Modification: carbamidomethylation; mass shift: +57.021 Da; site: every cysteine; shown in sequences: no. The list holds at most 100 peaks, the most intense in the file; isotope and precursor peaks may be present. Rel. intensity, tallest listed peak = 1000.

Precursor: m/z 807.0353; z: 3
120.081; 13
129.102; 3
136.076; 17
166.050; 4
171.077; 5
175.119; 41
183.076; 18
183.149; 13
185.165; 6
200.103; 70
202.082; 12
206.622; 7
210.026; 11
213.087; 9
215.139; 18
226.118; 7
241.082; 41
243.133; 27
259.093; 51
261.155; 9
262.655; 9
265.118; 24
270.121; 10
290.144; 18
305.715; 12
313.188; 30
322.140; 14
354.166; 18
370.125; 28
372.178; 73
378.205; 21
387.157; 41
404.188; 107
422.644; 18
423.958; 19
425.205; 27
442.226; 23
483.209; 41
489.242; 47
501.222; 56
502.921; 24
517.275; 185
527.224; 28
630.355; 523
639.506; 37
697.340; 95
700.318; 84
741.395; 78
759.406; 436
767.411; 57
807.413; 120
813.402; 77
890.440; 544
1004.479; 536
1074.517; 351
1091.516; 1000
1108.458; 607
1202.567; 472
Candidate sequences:
  AQLEEELEEEQSNMELLNDR, confident
Error: -0.7 ppm
Bonds covered: 14 of 19
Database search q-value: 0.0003
Protein match: Myosin-10 (MYH10, P35580)
Location: 1739-1758
Peak assignments:
y1: 175.119
b2-NH3: 183.076
b2: 200.103
int(SN): 202.082
int(LE-CO): 215.139
int(EE-H2O): 241.082
int(LE): 243.133
int(EE): 259.093
y2: 290.144
b3: 313.188
int(LEE-H2O): 354.166
int(LEE): 372.178
y3-NH3: 387.157
y3: 404.188
b4-NH3: 425.205
b4: 442.226
int(LEEE): 501.222
y4: 517.275
y5: 630.355
b6: 700.318
y6-H2O: 741.395
y6: 759.406
b7: 813.402
y7: 890.440
y8: 1004.479
y9: 1091.516
y10-NH3: 1202.567

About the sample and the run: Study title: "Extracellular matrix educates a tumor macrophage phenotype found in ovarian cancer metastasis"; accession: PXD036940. organism=Homo sapiens. The study asks whether the tumor extracellular matrix directly educates tumor-associated macrophage phenotypes in ovarian cancer omental metastasis. Patient metastatic tissues were decellularized, and their ECM composition was profiled by ECM-focused proteomics; these profiles were grouped into ECM composition groups and related to disease score and immune cell counts. Monocytes were then cultured on the decellularized tissues. Experimental condition: clinical group: ovarian cancer metastasis; extract: ECM enrichment, urea solubilization, trypsin digest. Peptides were generated by digestion with trypsin. Source instrument: Q Exactive.